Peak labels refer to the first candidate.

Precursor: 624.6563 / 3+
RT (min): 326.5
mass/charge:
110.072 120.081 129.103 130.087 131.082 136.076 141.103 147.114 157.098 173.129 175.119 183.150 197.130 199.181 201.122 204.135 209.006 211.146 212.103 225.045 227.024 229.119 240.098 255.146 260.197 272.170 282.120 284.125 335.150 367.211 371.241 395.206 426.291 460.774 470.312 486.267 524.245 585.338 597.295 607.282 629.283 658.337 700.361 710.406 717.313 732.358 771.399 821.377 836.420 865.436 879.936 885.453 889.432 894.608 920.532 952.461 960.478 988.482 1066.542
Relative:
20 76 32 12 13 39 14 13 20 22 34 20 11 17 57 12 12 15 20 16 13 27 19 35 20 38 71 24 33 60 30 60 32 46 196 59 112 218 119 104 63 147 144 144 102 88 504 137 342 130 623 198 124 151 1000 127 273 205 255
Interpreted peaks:
- y(1) +R, 175.119
- y(2) +P, 272.170
- y(3) +V, 371.241
- y(4) +V, 470.312
- y(5) +D, 585.338
- y(6) +D, 700.361
- y(7) +A, 771.399
- y(14)²⁺, 836.420
- y(15)²⁺ +S, 879.936
- b(2) +LS, 201.122
- b(8), 988.482
- y(2)-NH3, 255.146
- a(2), 173.129
- a(8), 960.478
- immonium F, 120.081
- immonium Y, 136.076
Sequences that fit:
  LSENLFYVLADDVVPR with a sodium ion in place of a proton (+21.982 Da); the site is not settled 0.90
Source protein: Putative splicing factor 3b, subunit 3 (BN1205_024620, B9PGZ9) | Position in protein: 1033-1048 | Taxon: Toxoplasma gondii | Neutral mass: 1870.947 Da

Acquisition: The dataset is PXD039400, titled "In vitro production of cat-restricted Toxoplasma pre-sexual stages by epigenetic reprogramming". Organisms in this study: Homo sapiens and Toxoplasma gondii RH. Experimental condition: strain: RH AP2XII-1 mAID / AP2XI-2 mAID; material: infected human foreskin fibroblast cells; genotype: AP2XII-1 and AP2XI-2 conditional double knockdown (auxin-inducible degron); treatment: indole-3-acetic acid (AP2 depletion); time: 48 h; medium: DMEM with 10% fetal bovine serum. Protease: trypsin. Run on Q Exactive HF.